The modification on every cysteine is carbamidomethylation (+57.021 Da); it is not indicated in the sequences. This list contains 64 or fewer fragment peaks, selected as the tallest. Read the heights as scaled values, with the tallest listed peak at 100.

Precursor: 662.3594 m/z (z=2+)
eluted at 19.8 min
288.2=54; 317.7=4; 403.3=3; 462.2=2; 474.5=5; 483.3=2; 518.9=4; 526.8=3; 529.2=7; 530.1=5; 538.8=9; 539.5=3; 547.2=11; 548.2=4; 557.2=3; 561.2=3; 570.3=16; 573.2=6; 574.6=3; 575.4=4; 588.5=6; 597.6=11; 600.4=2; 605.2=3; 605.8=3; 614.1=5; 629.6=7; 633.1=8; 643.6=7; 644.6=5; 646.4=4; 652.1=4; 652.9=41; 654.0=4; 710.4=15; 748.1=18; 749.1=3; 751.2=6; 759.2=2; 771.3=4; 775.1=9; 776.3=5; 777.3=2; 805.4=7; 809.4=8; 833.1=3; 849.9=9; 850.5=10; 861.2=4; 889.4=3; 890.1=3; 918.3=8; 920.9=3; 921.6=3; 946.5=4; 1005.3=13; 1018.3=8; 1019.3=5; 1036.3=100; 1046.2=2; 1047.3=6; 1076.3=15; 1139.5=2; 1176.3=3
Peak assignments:
1036.3 → b10+
288.2 → y2+
652.9 → prec-H2O++
570.3 → y10++
710.4 → y6+
850.5 → b8+
809.4 → y7+
751.2 → b7+
573.2 → y5+
403.3 → y3+
1139.5 → y10+
Likeliest peptide: LASNEVHVADIR
Certainty: 0.99
Mods: none; Calculated monoisotopic mass: 1322.6943 Da; Error: +7.5 ppm; From protein: O-acetylhomoserine (Thiol)-lyase (C8U37_101176, A0A2T5IR78); Protein positions: 358-369; Observed mass: 1322.704 Da; Residues whose order the peaks leave open: L1-A2, S3-E5, I11-R12

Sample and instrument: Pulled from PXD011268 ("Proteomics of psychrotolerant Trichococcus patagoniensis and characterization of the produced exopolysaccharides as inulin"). Taxonomy: Trichococcus patagoniensis. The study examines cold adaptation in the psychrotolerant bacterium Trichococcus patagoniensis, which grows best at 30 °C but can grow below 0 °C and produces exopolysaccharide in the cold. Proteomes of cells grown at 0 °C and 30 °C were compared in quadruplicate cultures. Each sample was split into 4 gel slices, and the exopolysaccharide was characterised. The protease here was trypsin. These are CID spectra acquired on LTQ Orbitrap. Fragments were measured at unit resolution, so match them within 0.5 m/z.